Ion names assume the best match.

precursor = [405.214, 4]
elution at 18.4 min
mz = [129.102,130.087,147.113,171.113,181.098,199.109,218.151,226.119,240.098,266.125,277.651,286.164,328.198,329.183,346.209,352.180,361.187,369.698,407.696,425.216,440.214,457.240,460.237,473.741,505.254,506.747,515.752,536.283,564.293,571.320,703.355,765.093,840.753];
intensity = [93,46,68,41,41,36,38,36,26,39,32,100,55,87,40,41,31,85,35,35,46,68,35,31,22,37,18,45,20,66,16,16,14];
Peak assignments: y1-H2O (129.102) | y1-NH3 (130.087) | y1 (147.113) | a2 (171.113) | b2-H2O (181.098) | b2 (199.109) | y2 (218.151) | int(QP) (226.119) | int(HQ) (266.125) | y5-NH3²⁺ (277.651) | y5²⁺ (286.164) | y3-H2O (328.198) | y3-NH3 (329.183) | y3 (346.209) | int(PQQA) (425.216) | y4-NH3 (457.240) | b8²⁺ (460.237) | y9-NH3²⁺ (505.254) | b9-NH3²⁺ (515.752) | y5 (571.320)
Top hit: TPHQKPTEQPQQAK
ID confidence: probable, 90%
Other candidates: n/a
PTMs: none; Monoisotopic mass: 1616.8271 Da; Intensity explained: 69%; Bonds covered: 6 of 13; From protein: NFX1-type zinc finger-containing protein 1 (ZNFX1, Q9P2E3); Organism: Homo sapiens; Residues whose order the peaks leave open: T1-P2, H3-E8, P10-Q11

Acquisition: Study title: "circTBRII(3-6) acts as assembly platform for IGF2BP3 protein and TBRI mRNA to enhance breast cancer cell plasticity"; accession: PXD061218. Source organism: Homo sapiens. The proteins had been digested by trypsin. Fragmentation: HCD; instrument: Orbitrap Exploris 480.